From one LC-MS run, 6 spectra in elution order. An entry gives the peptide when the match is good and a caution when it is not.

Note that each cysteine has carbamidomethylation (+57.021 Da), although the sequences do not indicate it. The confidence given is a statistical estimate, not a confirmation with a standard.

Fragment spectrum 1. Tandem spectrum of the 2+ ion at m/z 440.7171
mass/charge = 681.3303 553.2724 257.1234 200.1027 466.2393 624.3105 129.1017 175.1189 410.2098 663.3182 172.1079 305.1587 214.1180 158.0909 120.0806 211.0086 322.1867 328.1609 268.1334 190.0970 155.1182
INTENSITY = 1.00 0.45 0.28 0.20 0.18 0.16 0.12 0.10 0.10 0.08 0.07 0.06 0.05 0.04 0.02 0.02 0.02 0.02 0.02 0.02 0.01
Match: (carb)-GVGASGSFR (probable)
Share of listed intensity explained: 89%; Bond coverage: 6 of 8; Protein match: Histone H1.0 (H1-0, P07305); Organism: Homo sapiens
Annotated peaks:
mz,ion
175.1189,y1
322.1867,y2
466.2393,y4
553.2724,y5
624.3105,y6
681.3303,y7
200.1027,b2
257.1234,b3
328.1609,b4
158.0909,y1-NH3
305.1587,y2-NH3
268.1334,y5-H2O²⁺
663.3182,y7-H2O
172.1079,a2
120.0806,F immonium

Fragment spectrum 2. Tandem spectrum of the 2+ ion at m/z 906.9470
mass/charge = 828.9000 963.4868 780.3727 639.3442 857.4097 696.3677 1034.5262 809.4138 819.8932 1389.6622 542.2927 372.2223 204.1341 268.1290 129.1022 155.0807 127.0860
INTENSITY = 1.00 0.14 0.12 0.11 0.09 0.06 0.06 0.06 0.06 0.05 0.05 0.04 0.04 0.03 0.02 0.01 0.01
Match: VGPP(ox)GPSGNAGPP(ox)GPP(ox)GPAGK (likely)
Annotated peaks:
mz,ion
204.1341,y2
372.2223,y4
542.2927,y6
639.3442,y7
696.3677,y8
809.4138,y9
963.4868,y11
1034.5262,y12
1389.6622,y16
780.3727,y18²⁺
828.9000,y19²⁺
857.4097,y20²⁺
819.8932,y19-H2O²⁺
129.1022,a2
127.0860,int. GP-CO
155.0807,int. GP
268.1290,int. GPP(ox)

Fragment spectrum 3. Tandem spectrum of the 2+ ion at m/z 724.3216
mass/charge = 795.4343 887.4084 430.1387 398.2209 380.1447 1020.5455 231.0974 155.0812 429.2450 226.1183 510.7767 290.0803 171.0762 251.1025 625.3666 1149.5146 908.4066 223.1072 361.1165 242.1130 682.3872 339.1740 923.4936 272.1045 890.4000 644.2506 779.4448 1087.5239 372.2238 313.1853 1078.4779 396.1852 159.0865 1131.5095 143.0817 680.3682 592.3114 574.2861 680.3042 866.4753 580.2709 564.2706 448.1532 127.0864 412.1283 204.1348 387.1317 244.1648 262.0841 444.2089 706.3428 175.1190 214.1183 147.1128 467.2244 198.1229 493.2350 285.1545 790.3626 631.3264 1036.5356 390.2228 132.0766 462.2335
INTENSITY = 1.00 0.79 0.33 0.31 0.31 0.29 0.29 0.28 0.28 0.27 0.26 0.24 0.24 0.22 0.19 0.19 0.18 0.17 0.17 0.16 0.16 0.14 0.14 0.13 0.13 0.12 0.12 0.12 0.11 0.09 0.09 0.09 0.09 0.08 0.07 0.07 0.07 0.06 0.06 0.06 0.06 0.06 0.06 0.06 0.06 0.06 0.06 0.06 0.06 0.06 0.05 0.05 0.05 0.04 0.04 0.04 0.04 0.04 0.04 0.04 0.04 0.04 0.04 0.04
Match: (carb)-DMASLPSESNEPK (probable)
Share of listed intensity explained: 23%; Bond coverage: 8 of 12; Protein match: SEC23-interacting protein (SEC23IP, Q9Y6Y8); Organism: Homo sapiens
Annotated peaks:
mz,ion
147.1128,y1
244.1648,y2
574.2861,y5
790.3626,y7
887.4084,y8
444.2089,y8²⁺
1087.5239,y10
290.0803,b2
361.1165,b3
448.1532,b4
430.1387,b4-H2O
262.0841,a2
644.2506,int. PSESNE

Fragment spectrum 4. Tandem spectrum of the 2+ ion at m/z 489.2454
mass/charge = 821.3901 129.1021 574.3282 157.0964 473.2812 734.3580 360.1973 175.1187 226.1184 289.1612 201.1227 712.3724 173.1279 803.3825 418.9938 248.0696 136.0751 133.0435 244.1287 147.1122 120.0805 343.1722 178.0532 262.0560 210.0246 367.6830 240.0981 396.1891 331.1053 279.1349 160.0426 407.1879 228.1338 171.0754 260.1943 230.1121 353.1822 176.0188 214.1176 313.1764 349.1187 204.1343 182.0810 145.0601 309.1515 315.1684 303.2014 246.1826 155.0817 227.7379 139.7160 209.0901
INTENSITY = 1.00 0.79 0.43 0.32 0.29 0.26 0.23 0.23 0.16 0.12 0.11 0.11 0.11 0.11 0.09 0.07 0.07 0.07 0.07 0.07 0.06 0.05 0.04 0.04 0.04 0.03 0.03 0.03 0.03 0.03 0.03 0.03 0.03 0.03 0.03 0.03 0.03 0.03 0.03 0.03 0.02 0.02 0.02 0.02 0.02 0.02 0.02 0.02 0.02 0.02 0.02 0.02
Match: (carb)-ISCTIANR (probable)
Share of listed intensity explained: 74%; Bond coverage: 7 of 7; Protein match: Fibronectin (FN1, P02751); Organism: Homo sapiens
Annotated peaks:
mz,ion
175.1187,y1
289.1612,y2
360.1973,y3
473.2812,y4
574.3282,y5
734.3580,y6
367.6830,y6²⁺
821.3901,y7
157.0964,b1
244.1287,b2
343.1722,y3-NH3
226.1184,b2-H2O
129.1021,a1
248.0696,int. SC
331.1053,int. SCT-H2O
349.1187,int. SCT
133.0435,C(cam) immonium

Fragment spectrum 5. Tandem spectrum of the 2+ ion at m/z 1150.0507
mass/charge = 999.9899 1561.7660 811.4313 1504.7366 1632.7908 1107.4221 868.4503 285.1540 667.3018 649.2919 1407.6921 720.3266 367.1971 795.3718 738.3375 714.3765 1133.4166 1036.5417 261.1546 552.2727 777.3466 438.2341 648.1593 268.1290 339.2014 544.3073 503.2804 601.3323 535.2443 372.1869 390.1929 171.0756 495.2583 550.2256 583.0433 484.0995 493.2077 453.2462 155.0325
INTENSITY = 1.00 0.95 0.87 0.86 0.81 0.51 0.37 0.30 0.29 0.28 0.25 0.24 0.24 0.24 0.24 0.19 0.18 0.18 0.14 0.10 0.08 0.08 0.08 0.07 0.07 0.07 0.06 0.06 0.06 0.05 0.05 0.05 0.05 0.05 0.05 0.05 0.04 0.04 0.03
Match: GEGGPP(ox)GVAGPP(ox)GGSGPAGPP(ox)GP(ox)QGVK (unlikely)
Annotated peaks:
mz,ion
544.3073,y5
601.3323,y6
714.3765,y7
811.4313,y8
868.4503,y9
1036.5417,y11
1407.6921,y16
1504.7366,y17
1561.7660,y18
1632.7908,y19
999.9899,y23²⁺
667.3018,b8
738.3375,b9
795.3718,b10
493.2077,b6-H2O
550.2256,b7-H2O
649.2919,b8-H2O
720.3266,b9-H2O
777.3466,b10-H2O
171.0756,int. P(ox)G
268.1290,int. GPP(ox)
285.1540,int. QGV
367.1971,int. PP(ox)GV
438.2341,int. PP(ox)GVA
495.2583,int. PP(ox)GVAG

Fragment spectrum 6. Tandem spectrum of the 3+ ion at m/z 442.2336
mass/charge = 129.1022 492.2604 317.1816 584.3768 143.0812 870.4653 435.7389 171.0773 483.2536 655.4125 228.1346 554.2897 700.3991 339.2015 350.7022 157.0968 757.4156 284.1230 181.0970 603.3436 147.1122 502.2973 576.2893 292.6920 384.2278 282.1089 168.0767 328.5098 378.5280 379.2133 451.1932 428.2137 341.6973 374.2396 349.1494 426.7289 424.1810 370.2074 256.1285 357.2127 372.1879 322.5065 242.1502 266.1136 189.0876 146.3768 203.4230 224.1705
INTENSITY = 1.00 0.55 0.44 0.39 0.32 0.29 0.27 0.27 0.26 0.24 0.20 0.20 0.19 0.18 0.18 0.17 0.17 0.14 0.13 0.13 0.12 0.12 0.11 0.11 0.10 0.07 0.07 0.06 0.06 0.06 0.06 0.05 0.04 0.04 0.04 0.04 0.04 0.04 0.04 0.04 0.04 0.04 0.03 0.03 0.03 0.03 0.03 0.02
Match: GVQGP(ox)P(ox)GPTGKP(ox)GK (likely)
Annotated peaks:
mz,ion
147.1122,y1
317.1816,y3
502.2973,y5
603.3436,y6
700.3991,y7
350.7022,y7²⁺
757.4156,y8
379.2133,y8²⁺
870.4653,y9
435.7389,y9²⁺
492.2604,y10²⁺
157.0968,b2
341.6973,y7-H2O²⁺
370.2074,y8-H2O²⁺
426.7289,y9-H2O²⁺
483.2536,y10-H2O²⁺
576.2893,y12-NH3²⁺
129.1022,a2
143.0812,int. GP(ox)-CO
171.0773,int. GP(ox)
228.1346,int. VQ
242.1502,int. KP(ox)
256.1285,int. GPT
284.1230,int. GP(ox)P(ox)
554.2897,int. P(ox)GPTGK

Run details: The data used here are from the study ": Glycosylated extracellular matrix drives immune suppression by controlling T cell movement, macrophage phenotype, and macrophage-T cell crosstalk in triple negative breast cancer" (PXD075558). Sample organism: Homo sapiens. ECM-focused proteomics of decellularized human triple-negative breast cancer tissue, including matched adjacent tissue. The digestion used trypsin. Which instrument? Q Exactive.